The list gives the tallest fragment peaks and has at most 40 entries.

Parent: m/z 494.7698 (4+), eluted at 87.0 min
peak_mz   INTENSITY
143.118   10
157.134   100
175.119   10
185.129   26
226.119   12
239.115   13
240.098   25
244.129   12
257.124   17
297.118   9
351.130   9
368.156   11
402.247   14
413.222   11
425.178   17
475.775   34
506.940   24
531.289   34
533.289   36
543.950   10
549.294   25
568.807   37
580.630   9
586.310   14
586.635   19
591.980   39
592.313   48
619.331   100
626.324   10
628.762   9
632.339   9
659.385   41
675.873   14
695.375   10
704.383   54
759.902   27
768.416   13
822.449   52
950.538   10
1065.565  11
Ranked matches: {"ALQQQGLTADKYKENLR": "99%"}
Modifications: none; Precursor mass error: +0.7 ppm; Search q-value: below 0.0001; Neutral mass: 1975.050 Da; Residues the ladder does not order: A1-L2, N15-L16
Ions assigned:
157.13	a2
619.33	y10 2+
704.38	y12 2+
822.45	y6
659.39	y5
568.81	y9 2+
533.29	y8 2+
531.29	y4
475.78	y7 2+
759.90	y13-NH3 2+
185.13	b2
257.12	QQ internal
402.25	y3
675.87	y11 2+
768.42	y13 2+
244.13	DK internal
413.22	y10 3+
1065.57	y8
175.12	y1
950.54	y7
695.38	y12-H2O 2+
626.32	b6

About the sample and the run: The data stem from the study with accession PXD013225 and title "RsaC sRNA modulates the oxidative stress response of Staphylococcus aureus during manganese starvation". The sample derives from Staphylococcus aureus. Conditions of this sample: material: cytoplasmic proteins; method: label-free nanoLC-MS/MS. Protease for the digest: trypsin.